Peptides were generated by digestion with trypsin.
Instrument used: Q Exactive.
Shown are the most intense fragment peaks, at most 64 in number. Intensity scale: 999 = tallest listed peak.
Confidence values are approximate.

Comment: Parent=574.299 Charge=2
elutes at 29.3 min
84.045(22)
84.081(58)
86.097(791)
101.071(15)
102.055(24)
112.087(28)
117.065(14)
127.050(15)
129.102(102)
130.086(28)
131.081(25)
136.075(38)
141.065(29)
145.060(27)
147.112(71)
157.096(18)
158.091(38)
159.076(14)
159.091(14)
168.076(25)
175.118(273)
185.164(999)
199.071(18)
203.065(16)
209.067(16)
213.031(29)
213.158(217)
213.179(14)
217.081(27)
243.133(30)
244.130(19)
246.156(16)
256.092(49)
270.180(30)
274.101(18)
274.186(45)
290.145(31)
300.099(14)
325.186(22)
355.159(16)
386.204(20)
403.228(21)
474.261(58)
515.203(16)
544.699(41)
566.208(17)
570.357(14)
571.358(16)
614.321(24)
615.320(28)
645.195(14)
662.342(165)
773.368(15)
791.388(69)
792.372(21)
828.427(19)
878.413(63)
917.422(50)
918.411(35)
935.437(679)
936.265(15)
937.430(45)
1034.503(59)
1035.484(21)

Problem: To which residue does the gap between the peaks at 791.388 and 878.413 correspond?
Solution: Observed difference: 87.025. Matching residue: serine (S). Residue mass: 87.032.

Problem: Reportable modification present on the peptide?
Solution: Negative.

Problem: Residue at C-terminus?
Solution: Arginine (R).

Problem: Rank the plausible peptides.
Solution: LVGSESTALDR (very high, 99%)

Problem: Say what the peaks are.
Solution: 84.045 Imm-E-18, 86.097 Imm-L/I, 102.055 Imm-E, 112.087 Imm-R-17, 117.065 internal GS-28, 127.050 internal GS-18, 129.102 internal VG-28, 145.060 internal GS, 157.096 internal VG, 158.091 y1-17, 175.118 y1, 185.164 a2, 199.071 internal SE-18, 213.158 b2, 217.081 internal SE, 244.130 internal VGS, 256.092 internal GSE-18, 270.180 b3, 274.101 internal GSE, 290.145 y2, 386.204 y3-17, 403.228 y3, 474.261 y4, 662.342 y6, 773.368 y7-18, 791.388 y7, 878.413 y8, 917.422 y9-18, 918.411 y9-17, 935.437 y9, 1034.503 y10